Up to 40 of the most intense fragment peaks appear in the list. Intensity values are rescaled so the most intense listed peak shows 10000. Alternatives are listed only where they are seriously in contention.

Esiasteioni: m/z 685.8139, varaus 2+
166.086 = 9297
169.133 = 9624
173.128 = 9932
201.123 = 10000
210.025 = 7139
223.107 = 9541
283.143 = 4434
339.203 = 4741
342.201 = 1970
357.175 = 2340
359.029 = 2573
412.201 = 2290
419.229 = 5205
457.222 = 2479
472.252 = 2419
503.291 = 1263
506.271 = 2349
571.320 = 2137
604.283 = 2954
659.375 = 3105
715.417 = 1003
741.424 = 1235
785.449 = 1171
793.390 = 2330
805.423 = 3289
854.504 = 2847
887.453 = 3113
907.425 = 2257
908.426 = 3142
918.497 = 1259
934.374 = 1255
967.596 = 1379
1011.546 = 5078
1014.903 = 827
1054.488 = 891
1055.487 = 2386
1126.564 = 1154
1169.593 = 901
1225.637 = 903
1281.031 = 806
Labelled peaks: 166.086 y1 +F, 223.107 y2 +G, 419.229 y4 +PV, 506.271 y5 +S, 457.222 b5, 604.283 b6 +F, 934.374 b9-H2O
Proposed sequence: WAAGAFC[Carbamidomethyl]TSPVGF (secure)
Modified residues: carbamidomethylation on C7
Elemental formula: C64H87N15O17S
Theoretical neutral mass: 1369.6125 Da
Precursor neutral mass: 1369.613 Da
Specificity: one end was not made by the enzyme

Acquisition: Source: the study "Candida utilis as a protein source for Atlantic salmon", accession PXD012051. Organism of origin: Salmo salar. Recorded for this sample: material: blood plasma. Digestion was done with trypsin. Instrument of acquisition: Q Exactive.